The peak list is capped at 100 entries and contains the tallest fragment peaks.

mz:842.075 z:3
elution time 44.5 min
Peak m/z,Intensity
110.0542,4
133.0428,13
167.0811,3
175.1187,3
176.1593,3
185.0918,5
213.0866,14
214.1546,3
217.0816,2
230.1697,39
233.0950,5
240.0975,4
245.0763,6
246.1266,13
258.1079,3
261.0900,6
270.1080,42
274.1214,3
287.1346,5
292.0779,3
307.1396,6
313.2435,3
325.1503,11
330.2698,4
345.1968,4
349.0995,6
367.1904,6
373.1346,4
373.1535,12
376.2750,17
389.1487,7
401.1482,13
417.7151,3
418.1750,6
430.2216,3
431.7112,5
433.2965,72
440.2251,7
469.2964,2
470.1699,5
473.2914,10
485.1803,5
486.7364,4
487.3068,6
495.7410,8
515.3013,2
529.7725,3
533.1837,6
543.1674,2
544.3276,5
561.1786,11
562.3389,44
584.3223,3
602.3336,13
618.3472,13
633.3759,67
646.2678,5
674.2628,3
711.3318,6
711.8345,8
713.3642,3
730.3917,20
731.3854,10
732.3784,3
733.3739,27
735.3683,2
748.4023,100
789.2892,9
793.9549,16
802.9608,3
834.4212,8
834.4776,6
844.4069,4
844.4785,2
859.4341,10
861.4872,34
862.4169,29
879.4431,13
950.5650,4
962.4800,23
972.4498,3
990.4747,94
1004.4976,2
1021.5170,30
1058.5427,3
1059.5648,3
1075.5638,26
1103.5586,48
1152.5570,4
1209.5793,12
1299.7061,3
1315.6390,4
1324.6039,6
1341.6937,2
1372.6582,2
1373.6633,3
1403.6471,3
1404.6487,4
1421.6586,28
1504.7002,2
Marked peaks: y1 +K[TMT6plex] at 376.2750; y2 +G at 433.2965; y3 +E at 562.3389; y4 +A at 633.3759; y5 +D at 748.4023; y6 +I at 861.4872; y7 +C[Carbamidomethyl] at 1021.5170; y8 +M at 1152.5570; y9 +G at 1209.5793; y10 +D at 1324.6039; y11 +P at 1421.6586; y11++ at 711.3318; b2 +ME at 261.0900; b3 +K[TMT6plex] at 618.3472; b4 +D at 733.3739; b4++ at 367.1904; b5 +E at 862.4169; b5++ at 431.7112; b6 +Q at 990.4747; b6++ at 495.7410; b7 +I at 1103.5586; b9 +PD at 1315.6390; b10 +G at 1372.6582; y3-H2O at 544.3276; y5-H2O at 730.3917; y7-NH3 at 1004.4976; y11-H2O at 1403.6471; b5-H2O at 844.4069; b6-H2O++ at 486.7364; a2 at 233.0950; a5 at 834.4212; a6 at 962.4800; a7 at 1075.5638; PD-CO internal at 185.0918; PD internal at 213.0866; DE-CO internal at 217.0816; EQ-H2O internal at 240.0975; DE internal at 245.0763; C[Carbamidomethyl]I-CO internal at 246.1266; EQ internal at 258.1079; PDG internal at 270.1080; C[Carbamidomethyl]I internal at 274.1214; MC[Carbamidomethyl] internal at 292.0779; GMC[Carbamidomethyl] internal at 349.0995; DEQ internal at 373.1346; C[Carbamidomethyl]ID internal at 389.1487; PDGM internal at 401.1482; EK[TMT6plex]-H2O internal at 469.2964; K[TMT6plex]D internal at 473.2914; EK[TMT6plex] internal at 487.3068; PDGMC[Carbamidomethyl] internal at 561.1786; EK[TMT6plex]D-H2O internal at 584.3223; EK[TMT6plex]D internal at 602.3336; PDGMC[Carbamidomethyl]I internal at 674.2628; immonium C(cam) at 133.0428; tag ion at 230.1697; y11++ 13C at 711.8345; b10 13C at 1373.6633; y11-H2O 13C at 1404.6487
Plausible peptides:
1. MEK[TMT6plex]DEQIPDGMC[Carbamidomethyl]IDAEGK[TMT6plex]: 99%
Modified residues: a TMT 6/10/11-plex tag on K3, carbamidomethylation on C12 and a TMT 6/10/11-plex tag on K18; Chemical formula: C99[13C]8H176N24[15N]2O37S3; Calculated monoisotopic mass: 2523.2061 Da; Bond coverage: 16 of 17; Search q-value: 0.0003; Protein: Regucalcin (Rgn, Q64374); Location: 196-213; Species: Mus musculus; Neutral mass: 2523.203 Da; Order not shown by the fragments: M1-E2

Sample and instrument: Sample source (organism): Mus musculus. Digestion protease: trypsin. These are HCD spectra acquired on Orbitrap Exploris 240.